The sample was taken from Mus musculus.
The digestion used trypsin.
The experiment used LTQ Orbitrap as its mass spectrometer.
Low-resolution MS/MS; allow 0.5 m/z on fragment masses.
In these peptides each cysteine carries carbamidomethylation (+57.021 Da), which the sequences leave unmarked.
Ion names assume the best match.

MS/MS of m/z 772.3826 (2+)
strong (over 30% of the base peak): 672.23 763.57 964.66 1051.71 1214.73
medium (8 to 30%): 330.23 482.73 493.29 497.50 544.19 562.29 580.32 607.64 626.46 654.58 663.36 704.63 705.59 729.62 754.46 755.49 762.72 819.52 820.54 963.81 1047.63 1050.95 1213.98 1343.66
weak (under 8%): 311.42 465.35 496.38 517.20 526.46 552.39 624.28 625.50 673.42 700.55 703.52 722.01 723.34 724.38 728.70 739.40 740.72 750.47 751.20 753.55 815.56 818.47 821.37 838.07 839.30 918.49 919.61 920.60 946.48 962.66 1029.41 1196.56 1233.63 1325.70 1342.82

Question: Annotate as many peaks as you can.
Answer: 311.42 y3, 497.50 y5, 626.46 y6, 964.66 y9, 482.73 y9^2, 1051.71 y10, 526.46 y10^2, 1214.73 y11, 1343.66 y12, 672.23 y12^2, 330.23 b3, 493.29 b4, 580.32 b5, 918.49 b8, 1047.63 b9, 1233.63 b11, 1325.70 y12-H2O, 562.29 b5-H2O, 465.35 a4, 552.39 a5, 763.57 parent-H2O^2

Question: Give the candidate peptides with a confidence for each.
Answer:
1. SIEYSPQLEDASAK[+6.0201] | 99%

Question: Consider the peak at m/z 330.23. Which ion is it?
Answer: The peak at m/z 330.23 comes from b3, that is, the first 3 residues (SIE), charge 1+.

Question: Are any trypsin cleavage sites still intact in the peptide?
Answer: Zero missed sites.

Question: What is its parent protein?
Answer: Basement membrane-specific heparan sulfate proteoglycan core protein (Hspg2, Q05793), residues 93 to 106.

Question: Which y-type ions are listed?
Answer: y3, y5, y6, y9, y10, y11 and y12.